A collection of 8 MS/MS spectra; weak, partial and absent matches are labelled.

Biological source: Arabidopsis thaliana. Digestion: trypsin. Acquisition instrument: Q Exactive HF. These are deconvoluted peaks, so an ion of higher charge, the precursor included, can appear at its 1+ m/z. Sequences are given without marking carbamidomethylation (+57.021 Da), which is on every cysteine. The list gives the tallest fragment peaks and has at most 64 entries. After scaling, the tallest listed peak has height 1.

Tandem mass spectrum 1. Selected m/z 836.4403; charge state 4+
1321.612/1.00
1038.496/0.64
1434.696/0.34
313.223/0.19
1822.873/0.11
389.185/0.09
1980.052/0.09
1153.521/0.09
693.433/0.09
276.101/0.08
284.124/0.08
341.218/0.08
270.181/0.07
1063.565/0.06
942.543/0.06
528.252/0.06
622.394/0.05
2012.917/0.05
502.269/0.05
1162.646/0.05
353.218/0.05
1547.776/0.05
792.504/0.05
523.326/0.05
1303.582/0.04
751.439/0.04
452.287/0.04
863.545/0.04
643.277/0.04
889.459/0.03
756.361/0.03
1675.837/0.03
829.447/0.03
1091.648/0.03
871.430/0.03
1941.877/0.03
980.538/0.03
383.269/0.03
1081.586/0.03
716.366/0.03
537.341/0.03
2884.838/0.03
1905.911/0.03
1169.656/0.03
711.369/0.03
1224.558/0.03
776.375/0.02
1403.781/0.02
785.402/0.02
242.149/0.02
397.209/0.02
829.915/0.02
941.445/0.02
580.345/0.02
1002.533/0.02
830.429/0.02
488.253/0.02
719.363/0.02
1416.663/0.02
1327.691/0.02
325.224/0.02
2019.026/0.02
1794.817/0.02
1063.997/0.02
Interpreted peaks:
internal QI	242.149
internal VVA	270.181
internal M[+15.9949]Q	276.101
internal PAD	284.124
a_4+	313.223
b_4+	341.218
internal PVGV	353.218
internal M[+15.9949]QI	389.185
internal IPAD	397.209
internal QIIP	452.287
internal VM[+15.9949]QI	488.253
internal M[+15.9949]QII	502.269
internal PVGVVA	523.326
y_4+	528.252
b_6+	537.341
y_5+	643.277
b_8+	693.433
y_6+	756.361
b_9+	792.504
y_15-NH3++	829.915
y_8+	941.445
y_9+	1038.496
b_12+	1091.648
y_10+	1153.521
y_11+	1224.558
y_12+	1321.612
b_15-H2O+	1403.781
y_13+	1434.696
y_14+	1547.776
y_15+	1675.837
y_16+	1822.873
Likeliest peptide: LGGIPVGVVAVETQTVM[+15.9949]QIIPADPGQLDSHER (prob. 99%)

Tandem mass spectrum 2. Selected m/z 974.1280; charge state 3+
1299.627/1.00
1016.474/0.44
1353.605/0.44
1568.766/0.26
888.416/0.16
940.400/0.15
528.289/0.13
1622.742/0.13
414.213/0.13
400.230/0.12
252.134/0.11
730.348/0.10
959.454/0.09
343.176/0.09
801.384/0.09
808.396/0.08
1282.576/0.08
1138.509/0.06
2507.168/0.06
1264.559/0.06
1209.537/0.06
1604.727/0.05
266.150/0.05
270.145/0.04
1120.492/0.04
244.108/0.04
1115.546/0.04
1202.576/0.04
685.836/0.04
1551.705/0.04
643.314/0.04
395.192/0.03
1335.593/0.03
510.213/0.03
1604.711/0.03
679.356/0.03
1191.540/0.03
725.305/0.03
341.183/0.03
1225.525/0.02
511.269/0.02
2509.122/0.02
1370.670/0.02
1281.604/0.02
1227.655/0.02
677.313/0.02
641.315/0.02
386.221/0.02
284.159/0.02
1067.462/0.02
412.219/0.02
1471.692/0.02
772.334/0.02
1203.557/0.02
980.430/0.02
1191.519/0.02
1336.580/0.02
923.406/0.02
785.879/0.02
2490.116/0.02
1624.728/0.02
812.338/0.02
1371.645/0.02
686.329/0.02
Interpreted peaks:
b_2+	244.108
internal APT-H2O	252.134
internal APP	266.150
internal APT	270.145
internal PSV	284.159
internal APTA	341.183
b_3+	343.176
a_4+	386.221
internal PPAE	395.192
y_3+	400.230
internal PSVGA	412.219
b_4+	414.213
b_5+	511.269
y_4+	528.289
y_13-H2O++	641.315
y_5+	643.314
b_7+	679.356
y_14++	685.836
y_6+	730.348
y_7+	801.384
b_8+	808.396
y_8+	888.416
y_9+	959.454
y_10+	1016.474
y_11+	1115.546
y_12+	1202.576
b_14-NH3+	1264.559
y_13+	1299.627
b_15-NH3+	1335.593
y_14+	1370.670
y_16+	1568.766
b_18-NH3+	1604.727
y_27+	2507.168
Likeliest peptide: WGVAPPAENGSASGAPTAPSVGASASDQPQR (prob. 99%)

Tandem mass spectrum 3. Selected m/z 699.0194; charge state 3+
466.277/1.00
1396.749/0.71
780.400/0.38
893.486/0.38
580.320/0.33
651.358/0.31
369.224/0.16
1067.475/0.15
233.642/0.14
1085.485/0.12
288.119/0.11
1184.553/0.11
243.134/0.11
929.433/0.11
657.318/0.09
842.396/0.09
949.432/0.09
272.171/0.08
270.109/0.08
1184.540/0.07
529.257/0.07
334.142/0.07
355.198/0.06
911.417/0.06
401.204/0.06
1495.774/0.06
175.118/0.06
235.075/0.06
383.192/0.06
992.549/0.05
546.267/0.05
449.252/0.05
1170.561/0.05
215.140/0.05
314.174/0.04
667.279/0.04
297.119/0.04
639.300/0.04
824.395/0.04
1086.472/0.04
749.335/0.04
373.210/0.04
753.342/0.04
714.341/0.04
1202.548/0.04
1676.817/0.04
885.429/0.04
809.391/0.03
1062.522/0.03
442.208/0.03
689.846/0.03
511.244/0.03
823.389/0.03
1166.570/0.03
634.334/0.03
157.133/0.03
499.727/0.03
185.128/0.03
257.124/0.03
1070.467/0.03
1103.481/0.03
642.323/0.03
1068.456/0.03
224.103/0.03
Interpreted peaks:
internal AI-CO	157.133
y_1+	175.118
internal AI	185.128
internal LE-CO	215.140
y_4++	233.642
internal LE	243.134
internal QQ	257.124
b_3-H2O+	270.109
y_2+	272.171
b_3+	288.119
y_3+	369.224
a_4+	373.210
b_4-H2O+	383.192
b_4+	401.204
y_4-NH3+	449.252
y_4+	466.277
b_5-H2O+	511.244
b_5+	529.257
y_5+	580.320
y_6-NH3+	634.334
y_6+	651.358
b_6+	657.318
b_7+	714.341
b_8-H2O+	753.342
y_7+	780.400
b_9-H2O+	824.395
b_9+	842.396
y_8+	893.486
b_10-H2O+	911.417
b_10+	929.433
y_9+	992.549
b_12-H2O+	1085.485
b_12-NH3+	1086.472
b_12+	1103.481
b_13-H2O+	1184.553
b_13+	1202.548
y_17-H2O+	1676.817
Likeliest peptide: ESAIQQGGASSSVLEANPPPR (prob. 99%)

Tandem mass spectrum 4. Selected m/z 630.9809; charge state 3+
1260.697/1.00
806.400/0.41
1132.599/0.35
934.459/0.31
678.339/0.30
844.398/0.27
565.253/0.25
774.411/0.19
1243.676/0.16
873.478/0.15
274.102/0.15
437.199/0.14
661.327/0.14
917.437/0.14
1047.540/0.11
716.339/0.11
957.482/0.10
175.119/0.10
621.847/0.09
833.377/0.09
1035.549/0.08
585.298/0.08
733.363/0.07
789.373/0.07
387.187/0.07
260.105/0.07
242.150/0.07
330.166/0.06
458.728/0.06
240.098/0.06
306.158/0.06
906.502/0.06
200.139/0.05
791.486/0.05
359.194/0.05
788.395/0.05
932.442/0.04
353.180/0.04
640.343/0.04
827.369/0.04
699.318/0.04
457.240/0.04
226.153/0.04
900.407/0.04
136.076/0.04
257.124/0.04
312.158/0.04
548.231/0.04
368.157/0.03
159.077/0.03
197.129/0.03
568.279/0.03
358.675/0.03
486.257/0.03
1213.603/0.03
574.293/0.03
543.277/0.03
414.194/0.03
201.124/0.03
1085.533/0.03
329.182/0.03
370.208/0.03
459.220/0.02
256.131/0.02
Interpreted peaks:
y_1+	175.119
b_2+	200.139
internal QI	242.150
internal QQ	257.124
internal QM	260.105
y_2+	306.158
b_3-NH3+	312.158
b_3+	329.182
b_6++	358.675
internal QIQ	370.208
b_7-NH3++	414.194
y_3+	437.199
b_4+	457.240
y_7-NH3++	459.220
b_9++	543.277
y_4-NH3+	548.231
y_4+	565.253
b_5+	585.298
y_5+	678.339
b_6-NH3+	699.318
b_6+	716.339
y_6-NH3+	789.373
y_6+	806.400
b_7-NH3+	827.369
b_7+	844.398
y_7-NH3+	917.437
y_7+	934.459
b_8+	957.482
y_8+	1047.540
b_9+	1085.533
b_10+	1213.603
Likeliest peptide: AKEQQMQIQQLQMMR (prob. 99%)

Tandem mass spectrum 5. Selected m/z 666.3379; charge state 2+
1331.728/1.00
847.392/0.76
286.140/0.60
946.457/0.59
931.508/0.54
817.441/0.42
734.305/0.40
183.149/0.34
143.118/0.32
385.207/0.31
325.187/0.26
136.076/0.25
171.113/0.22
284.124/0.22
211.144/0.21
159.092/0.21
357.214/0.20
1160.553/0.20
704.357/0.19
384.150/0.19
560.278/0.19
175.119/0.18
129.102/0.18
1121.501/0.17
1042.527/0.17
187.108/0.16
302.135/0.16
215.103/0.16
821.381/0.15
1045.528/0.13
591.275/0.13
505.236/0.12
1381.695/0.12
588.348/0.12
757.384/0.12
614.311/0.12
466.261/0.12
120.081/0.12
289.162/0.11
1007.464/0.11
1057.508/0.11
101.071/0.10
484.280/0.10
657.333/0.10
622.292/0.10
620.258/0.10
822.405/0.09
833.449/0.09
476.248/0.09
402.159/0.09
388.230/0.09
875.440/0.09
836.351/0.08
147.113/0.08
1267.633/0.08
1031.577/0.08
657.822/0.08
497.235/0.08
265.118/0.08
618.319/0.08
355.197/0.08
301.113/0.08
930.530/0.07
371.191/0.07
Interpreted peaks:
Imm-Q	101.071
y_1-H2O+	129.102
y_1+	147.113
y_2-NH3+	187.108
b_3+	301.113
b_4-H2O+	384.150
b_4+	402.159
y_5+	476.248
b_5-H2O+	497.235
y_6+	591.275
precursor-H2O++	657.333
precursor-NH3++	657.822
y_7+	704.357
y_8+	817.441
y_9+	930.530
y_10+	1031.577
Likeliest peptide: DGQTILLDGNTGK (prob. 90%)
Apparently also in the isolation window: GIDVVLNDESNR, charge 2, m/z 665.83; its peaks: b_2+ 171.113, y_1+ 175.119, b_3+ 286.140, y_2+ 289.162, b_4+ 385.207, b_5+ 484.280, y_4+ 505.236, y_6+ 734.305, y_7+ 847.392, y_8+ 946.457, y_9+ 1045.528, y_10+ 1160.553

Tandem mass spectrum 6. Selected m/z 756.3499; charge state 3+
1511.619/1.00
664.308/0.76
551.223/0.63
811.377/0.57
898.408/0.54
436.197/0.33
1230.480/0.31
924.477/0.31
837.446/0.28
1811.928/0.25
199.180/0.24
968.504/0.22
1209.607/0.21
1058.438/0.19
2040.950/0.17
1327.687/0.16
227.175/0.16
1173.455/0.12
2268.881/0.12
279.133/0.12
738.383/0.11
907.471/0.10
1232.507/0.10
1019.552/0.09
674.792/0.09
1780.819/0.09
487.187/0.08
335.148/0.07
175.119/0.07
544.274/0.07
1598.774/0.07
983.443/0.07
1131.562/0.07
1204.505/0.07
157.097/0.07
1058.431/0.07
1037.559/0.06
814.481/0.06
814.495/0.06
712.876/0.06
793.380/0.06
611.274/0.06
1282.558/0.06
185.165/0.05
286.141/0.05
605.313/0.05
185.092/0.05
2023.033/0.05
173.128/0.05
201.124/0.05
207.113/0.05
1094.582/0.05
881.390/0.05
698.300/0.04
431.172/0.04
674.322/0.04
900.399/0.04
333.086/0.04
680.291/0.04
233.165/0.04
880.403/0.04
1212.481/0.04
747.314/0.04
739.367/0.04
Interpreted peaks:
internal SL-CO	173.128
y_1+	175.119
a_2+	199.180
internal SL	201.124
b_2+	227.175
internal LGD	286.141
internal GDC	333.086
y_2+	335.148
y_3+	436.197
y_4+	551.223
b_12++	605.313
y_5+	664.308
b_7+	738.383
y_6+	811.377
b_8+	837.446
y_7-H2O+	880.403
y_7+	898.408
b_9+	924.477
b_10-H2O+	1019.552
b_10+	1037.559
y_8+	1058.438
b_11+	1094.582
y_9+	1173.455
b_12+	1209.607
y_10-H2O+	1212.481
y_10+	1230.480
Likeliest peptide: LIASHTDVSLGDCSFLDTCR (prob. 99%)

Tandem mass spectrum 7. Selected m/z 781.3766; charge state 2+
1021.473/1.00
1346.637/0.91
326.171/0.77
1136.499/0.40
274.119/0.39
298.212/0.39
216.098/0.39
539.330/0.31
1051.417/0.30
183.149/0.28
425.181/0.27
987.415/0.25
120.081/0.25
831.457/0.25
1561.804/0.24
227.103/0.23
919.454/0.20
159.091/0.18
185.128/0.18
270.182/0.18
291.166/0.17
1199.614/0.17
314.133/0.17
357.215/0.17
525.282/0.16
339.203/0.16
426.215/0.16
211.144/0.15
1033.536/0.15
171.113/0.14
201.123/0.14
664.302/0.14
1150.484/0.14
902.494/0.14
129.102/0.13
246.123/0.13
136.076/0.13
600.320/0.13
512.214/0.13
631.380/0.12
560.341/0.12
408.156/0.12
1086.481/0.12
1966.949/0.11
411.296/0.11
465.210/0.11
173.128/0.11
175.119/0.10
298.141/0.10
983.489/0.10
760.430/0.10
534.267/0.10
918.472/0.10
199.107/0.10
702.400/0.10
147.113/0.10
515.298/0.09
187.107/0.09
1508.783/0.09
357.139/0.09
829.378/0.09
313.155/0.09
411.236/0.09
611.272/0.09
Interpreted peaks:
Imm-F	120.081
y_1-H2O+	129.102
y_1+	147.113
Imm-W	159.091
b_2+	216.098
internal PLD	326.171
y_4+	534.267
y_8+	1021.473
y_9+	1136.499
y_11+	1346.637
Likeliest peptide: TNPLDPFQDSWNK (prob. 90%)

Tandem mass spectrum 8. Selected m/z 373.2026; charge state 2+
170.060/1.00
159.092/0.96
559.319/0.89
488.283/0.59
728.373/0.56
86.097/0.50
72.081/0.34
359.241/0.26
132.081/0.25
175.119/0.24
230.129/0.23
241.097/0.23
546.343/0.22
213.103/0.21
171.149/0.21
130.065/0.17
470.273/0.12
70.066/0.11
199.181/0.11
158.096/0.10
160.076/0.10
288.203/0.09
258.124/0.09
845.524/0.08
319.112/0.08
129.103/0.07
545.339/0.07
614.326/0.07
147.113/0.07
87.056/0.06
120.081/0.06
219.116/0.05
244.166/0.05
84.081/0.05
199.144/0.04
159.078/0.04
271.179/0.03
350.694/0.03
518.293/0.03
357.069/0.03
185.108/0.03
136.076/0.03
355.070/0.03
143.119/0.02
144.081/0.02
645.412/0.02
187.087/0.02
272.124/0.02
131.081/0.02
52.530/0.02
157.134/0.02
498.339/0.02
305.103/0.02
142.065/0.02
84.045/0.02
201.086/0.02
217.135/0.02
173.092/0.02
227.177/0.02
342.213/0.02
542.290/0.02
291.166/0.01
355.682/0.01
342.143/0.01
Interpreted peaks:
Imm-V	72.081
Imm-Q-NH3	84.045
Imm-K-NH3	84.081
y_1-H2O+	129.103
y_1+	147.113
Imm-W	159.092
a_2+	230.129
b_2+	258.124
y_5+	488.283
y_6-NH3+	542.290
y_6+	559.319
Likeliest peptide: WAVGQGK (prob. 80%) or something else (prob. 20%)